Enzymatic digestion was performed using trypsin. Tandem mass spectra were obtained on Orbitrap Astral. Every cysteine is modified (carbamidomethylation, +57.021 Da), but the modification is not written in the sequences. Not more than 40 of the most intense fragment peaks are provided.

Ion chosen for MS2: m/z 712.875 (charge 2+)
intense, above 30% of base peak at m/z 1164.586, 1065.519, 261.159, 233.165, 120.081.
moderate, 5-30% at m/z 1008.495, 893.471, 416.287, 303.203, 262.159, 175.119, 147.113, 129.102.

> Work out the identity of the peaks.
mz,ion
147.113,y1+ +K
303.203,y3+ +GV
416.287,y4+ +I
893.471,y8+
1008.495,y9+ +D
1065.519,y10+ +G
1164.586,y11+ +V
261.159,b2+ +FL
129.102,y1-H2O+
233.165,a2+
120.081,imm. F

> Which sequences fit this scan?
{"FLVGDYNEAIGVK": "99%"}